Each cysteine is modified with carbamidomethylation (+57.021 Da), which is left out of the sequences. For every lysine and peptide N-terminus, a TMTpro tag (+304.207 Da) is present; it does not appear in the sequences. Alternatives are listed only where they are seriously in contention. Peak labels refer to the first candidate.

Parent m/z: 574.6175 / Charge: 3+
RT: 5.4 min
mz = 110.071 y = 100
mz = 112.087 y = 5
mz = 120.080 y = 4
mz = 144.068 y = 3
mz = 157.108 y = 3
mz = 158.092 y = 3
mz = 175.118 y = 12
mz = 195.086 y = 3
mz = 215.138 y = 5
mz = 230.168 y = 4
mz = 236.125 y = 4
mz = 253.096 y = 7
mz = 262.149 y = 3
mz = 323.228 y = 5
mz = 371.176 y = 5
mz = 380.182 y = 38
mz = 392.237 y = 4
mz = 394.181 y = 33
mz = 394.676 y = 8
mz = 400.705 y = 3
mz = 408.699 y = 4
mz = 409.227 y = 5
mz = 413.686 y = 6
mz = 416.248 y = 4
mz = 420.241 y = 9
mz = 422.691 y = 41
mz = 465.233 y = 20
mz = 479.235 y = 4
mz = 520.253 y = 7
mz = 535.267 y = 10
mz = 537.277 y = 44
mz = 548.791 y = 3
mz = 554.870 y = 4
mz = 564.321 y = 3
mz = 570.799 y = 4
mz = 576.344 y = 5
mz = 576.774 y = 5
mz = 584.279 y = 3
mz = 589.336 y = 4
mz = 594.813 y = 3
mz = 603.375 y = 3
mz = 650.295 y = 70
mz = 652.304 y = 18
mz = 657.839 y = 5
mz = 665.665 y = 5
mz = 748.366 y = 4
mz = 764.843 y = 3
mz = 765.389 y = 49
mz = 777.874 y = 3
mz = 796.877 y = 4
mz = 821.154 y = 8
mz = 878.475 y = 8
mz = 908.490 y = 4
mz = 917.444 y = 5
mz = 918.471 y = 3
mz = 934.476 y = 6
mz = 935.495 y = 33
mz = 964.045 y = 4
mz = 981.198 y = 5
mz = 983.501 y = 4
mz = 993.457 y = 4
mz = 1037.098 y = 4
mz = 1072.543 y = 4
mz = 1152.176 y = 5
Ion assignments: {"H immonium": 110.071, "R-NH3 immonium": 112.087, "F immonium": 120.080, "y1-H2O+": 157.108, "y1-NH3+": 158.092, "y1+": 175.118, "HG internal": 195.086, "y2+": 262.149, "b4++": 394.181, "b5-H2O++": 413.686, "b1+": 420.241, "b5++": 422.691, "b6++": 479.235, "y4-NH3+": 520.253, "b2+": 535.267, "y4+": 537.277, "b8-H2O++": 584.279, "b3+": 650.295, "y5+": 652.304, "y6-NH3+": 748.366, "y6+": 765.389, "y7+": 878.475, "y8-NH3+": 918.471, "y8+": 935.495, "y9+": 1072.543}
Match: DDDHGILDQFSR, probability 99%
Matched intensity: 69%; Source protein: PALM2-AKAP2 fusion protein (PALM2AKAP2, Q9Y2D5); Stretches of unproven order: Q9-F10

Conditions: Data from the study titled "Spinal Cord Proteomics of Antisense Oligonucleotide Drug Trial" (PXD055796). Derived from Homo sapiens. Experimental condition: run type: fraction series; material: spinal cord tissue; extract: high-pH reversed-phase peptide fraction; fraction: 43. Protease for the digest: trypsin. Spectra were recorded on Orbitrap Astral using HCD fragmentation.